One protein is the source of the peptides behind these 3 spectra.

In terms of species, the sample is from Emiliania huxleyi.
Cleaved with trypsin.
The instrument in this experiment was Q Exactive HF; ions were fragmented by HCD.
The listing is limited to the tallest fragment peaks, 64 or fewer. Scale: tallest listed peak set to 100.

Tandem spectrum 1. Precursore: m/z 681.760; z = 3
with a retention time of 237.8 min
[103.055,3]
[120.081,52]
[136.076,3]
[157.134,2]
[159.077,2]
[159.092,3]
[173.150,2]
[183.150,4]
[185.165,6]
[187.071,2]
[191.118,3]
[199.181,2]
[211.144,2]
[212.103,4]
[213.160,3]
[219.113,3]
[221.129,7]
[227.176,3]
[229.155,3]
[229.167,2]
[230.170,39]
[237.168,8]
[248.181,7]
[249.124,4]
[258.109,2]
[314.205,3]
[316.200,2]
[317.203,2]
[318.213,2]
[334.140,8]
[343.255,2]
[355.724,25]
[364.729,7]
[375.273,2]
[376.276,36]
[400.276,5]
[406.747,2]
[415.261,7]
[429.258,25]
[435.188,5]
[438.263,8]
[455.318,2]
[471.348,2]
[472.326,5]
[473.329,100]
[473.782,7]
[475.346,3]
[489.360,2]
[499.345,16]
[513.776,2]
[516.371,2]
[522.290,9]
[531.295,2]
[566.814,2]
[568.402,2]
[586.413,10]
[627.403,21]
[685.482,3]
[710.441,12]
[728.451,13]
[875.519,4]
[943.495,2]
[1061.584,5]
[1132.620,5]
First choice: (+229.16)-LGVQTFADALLVIPK(+229.16), probability 99%
Peak identities: F immonium 120.081; int AD-CO 159.077; int IP-CO 183.150; int LV-CO 185.165; int AD 187.071; int FA-CO 191.118; int LL-CO 199.181; int IP 211.144; int LV 213.160; int FA 219.113; int TF-CO 221.129; int LL 227.176; intact tag 230.170; y2(2+) 237.168; int TF 249.124; int ADA 258.109; int FAD 334.140; b1 343.255; y1 376.276; b2 400.276; int TFAD 435.188; y2-H2O 455.318; a3 471.348; y2 473.329; b3 499.345; y3-H2O 568.402; y3 586.413; b4 627.403; y4 685.482; b5-H2O 710.441; b5 728.451; b6 875.519; b8 1061.584; b9 1132.620

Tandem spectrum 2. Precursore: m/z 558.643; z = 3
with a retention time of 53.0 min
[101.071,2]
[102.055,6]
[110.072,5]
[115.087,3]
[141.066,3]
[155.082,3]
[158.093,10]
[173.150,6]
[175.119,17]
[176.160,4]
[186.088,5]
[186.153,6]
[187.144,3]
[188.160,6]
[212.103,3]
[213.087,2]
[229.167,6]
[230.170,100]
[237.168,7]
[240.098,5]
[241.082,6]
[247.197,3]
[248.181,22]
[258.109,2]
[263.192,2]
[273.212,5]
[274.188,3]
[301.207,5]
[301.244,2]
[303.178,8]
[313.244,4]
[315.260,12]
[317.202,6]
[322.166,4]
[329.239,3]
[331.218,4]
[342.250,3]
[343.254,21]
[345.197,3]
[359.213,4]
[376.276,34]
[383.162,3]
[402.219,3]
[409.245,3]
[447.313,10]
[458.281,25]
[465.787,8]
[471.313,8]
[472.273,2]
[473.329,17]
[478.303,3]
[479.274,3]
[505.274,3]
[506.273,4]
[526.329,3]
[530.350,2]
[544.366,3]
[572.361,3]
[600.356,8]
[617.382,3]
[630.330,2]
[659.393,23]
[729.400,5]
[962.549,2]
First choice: (+229.16)-LQEEQEAGSPK(+229.16), probability 99%
Peak identities: Q immonium 101.071; E immonium 102.055; intact tag 230.170; y2(2+) 237.168; int EAG-H2O 240.098; int EAG 258.109; a1 315.260; b1 343.254; y1 376.276; b2 471.313; y2 473.329; a3 572.361; b3 600.356; y4 617.382; b4 729.400

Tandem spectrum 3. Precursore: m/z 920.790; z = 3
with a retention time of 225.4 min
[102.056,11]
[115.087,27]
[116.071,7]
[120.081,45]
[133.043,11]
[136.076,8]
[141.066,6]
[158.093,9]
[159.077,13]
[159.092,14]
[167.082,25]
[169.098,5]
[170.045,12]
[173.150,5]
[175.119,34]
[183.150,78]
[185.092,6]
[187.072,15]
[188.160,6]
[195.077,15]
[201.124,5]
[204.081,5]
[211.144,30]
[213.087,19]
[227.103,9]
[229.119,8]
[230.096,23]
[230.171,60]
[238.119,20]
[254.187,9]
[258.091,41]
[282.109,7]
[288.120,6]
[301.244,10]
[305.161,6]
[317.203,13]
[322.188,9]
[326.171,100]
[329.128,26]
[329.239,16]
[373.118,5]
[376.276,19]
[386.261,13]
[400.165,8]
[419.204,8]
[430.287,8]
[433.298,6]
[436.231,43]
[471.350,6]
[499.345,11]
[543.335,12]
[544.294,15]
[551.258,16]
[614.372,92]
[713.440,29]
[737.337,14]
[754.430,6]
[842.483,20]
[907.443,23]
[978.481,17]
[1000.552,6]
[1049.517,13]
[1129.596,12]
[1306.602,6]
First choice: (+229.16)-VGLDVETGEPLDPC(+57.02)AAGLWDNFR, probability 99%
Peak identities: E immonium 102.056; F immonium 120.081; C(cam) immonium 133.043; y1-NH3 158.093; W immonium 159.092; y1 175.119; intact tag 230.171; int ETG 288.120; a1 301.244; y2-NH3 305.161; y2 322.188; int PLD 326.171; int PC(+57.02)A 329.128; b1 329.239; int DPC(+57.02) 373.118; b2 386.261; int PC(+57.02)AA 400.165; y3-NH3 419.204; y3 436.231; a3 471.350; b3 499.345; y4 551.258; b4 614.372; b5 713.440; y5 737.337; b6 842.483; y7 907.443; y8 978.481; b8 1000.552; y9 1049.517; b9 1129.596; y11 1306.602

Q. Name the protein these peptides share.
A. T-complex protein 1 subunit zeta (EMIHUDRAFT_433378, R1G0U3).

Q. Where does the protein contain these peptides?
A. LGVQTFADALLVIPK (435-449), LQEEQEAGSPK (466-476), VGLDVETGEPLDPCAAGLWDNFR (477-499).

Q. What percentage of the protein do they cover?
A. The peptides cover 49 of the 531 residues, i.e. 9%.